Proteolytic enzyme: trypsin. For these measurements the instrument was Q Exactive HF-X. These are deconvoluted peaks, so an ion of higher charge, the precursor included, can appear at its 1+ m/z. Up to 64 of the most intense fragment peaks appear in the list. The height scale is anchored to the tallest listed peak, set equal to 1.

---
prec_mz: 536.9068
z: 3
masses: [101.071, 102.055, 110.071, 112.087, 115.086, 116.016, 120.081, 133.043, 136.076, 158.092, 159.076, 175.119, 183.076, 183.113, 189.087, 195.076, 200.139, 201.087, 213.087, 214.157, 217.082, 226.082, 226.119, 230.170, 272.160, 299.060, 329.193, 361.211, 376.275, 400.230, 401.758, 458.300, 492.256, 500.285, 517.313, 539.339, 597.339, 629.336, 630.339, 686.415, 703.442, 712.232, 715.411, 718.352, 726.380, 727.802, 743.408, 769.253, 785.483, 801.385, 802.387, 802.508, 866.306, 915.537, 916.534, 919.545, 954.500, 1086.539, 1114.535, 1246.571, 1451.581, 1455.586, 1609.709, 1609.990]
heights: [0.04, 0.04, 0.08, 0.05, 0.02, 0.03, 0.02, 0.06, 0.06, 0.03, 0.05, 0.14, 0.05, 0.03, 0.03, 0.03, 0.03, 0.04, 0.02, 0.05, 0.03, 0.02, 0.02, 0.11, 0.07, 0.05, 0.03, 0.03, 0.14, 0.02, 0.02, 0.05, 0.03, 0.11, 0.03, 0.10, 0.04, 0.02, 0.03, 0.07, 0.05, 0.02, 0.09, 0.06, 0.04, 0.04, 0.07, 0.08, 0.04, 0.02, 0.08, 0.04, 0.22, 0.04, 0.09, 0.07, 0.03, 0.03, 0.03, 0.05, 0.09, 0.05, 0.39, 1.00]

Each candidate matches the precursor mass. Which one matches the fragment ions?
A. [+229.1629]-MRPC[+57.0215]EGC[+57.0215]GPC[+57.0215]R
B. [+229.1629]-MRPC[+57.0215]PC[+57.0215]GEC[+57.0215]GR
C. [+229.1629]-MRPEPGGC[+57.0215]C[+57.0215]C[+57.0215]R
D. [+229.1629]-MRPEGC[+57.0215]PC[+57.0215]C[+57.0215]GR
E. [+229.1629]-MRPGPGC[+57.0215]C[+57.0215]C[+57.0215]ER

Answer: C
Matching the b and y ions to the spectrum gives 3 for A, 3 for B, 9 for C, 5 for D and 3 for E.

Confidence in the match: confident, 99%
Ion assignments:
866.306 → y7
175.119 → y1
230.170 → tag ion
500.285 → b2-NH3
715.411 → a4
769.253 → y6
743.408 → b4
133.043 → Imm-C(cam)
112.087 → Imm-R-NH3
597.339 → b3-NH3
102.055 → Imm-E
726.380 → b4-NH3
954.500 → b7
158.092 → y1-NH3
517.313 → b2
1086.539 → a8
1114.535 → b8
361.211 → b1
712.232 → y5